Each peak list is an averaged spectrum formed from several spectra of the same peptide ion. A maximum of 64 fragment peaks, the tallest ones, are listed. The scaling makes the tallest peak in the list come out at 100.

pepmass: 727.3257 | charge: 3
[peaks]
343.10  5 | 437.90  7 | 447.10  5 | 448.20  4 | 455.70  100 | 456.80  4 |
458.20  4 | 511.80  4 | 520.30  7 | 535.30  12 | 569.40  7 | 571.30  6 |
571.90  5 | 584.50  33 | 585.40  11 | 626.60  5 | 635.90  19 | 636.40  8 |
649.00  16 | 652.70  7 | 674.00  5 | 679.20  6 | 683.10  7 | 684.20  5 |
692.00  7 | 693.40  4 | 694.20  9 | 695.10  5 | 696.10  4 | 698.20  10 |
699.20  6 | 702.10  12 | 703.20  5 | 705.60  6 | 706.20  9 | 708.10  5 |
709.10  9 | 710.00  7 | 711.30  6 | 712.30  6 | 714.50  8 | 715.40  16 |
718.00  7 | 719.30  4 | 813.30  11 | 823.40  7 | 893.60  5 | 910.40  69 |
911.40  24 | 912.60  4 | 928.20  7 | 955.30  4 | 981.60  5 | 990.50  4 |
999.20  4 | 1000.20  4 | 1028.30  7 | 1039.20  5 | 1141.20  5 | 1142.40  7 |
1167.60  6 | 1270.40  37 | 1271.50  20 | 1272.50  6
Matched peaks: {"b4": 343.10, "y8++": 455.70, "b5": 458.20, "y5": 535.30, "b12++": 571.30, "b13++": 635.90, "y6": 698.20, "b7": 702.10, "b7 isotope": 703.20, "y13++": 711.30, "y7": 813.30, "b16++": 823.40, "y8": 910.40, "y8 isotope": 911.40, "y19++": 990.50, "b11": 1028.30, "b13": 1270.40, "b13 isotope": 1271.50}
Proposed sequence: SLAADDEGGPDLEPDYSTATR (firm)
Formula: C90H138N24O39
Matched intensity: 53%
Bonds covered: 11 of 20
Organism: Rattus norvegicus
Order not shown by the fragments: S1-L2, D6-E7, G9-D11, S17-R21

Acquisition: The material is from Rattus norvegicus. Peptide fragmentation: CID. MS2 resolution: low (0.5 m/z tolerance).